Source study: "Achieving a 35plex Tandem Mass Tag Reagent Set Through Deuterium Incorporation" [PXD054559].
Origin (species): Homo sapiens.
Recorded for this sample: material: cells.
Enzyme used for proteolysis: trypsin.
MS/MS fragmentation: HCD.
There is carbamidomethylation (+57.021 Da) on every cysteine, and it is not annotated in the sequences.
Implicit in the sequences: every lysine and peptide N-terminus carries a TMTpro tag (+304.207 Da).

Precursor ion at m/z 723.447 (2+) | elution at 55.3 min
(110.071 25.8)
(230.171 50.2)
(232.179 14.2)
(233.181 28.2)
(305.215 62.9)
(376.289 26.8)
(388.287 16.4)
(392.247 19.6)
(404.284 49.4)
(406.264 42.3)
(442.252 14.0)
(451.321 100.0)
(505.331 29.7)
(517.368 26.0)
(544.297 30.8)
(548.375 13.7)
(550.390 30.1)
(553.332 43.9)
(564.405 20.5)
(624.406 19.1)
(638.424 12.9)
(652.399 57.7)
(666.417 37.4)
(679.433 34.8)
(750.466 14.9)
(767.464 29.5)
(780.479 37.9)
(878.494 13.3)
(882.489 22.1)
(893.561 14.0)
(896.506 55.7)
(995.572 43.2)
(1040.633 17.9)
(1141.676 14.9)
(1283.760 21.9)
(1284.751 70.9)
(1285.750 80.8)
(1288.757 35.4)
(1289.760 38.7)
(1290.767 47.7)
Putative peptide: TFLTEVK
Assignment confidence: confident
Modifications: only the fixed ones
Elemental formula: C55[13C]14H114N10[15N]4O18
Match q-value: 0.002
Protein match: LIM domain kinase 2 (LIMK2, P53671)
Taxon: Homo sapiens
Measured neutral mass: 1444.879 Da
Order taken from the database: none
Peaks accounted for: cleaved tag at 305.215, b(1) at 406.264, y(1) at 451.321, y(2) at 550.390, b(2) at 553.332, a(3) at 638.424, b(3) at 666.417, y(3) at 679.433, b(4) at 767.464, y(4) at 780.479, b(5)-H2O at 878.494, y(5) at 893.561, b(5) at 896.506, b(6) at 995.572, y(6) at 1040.633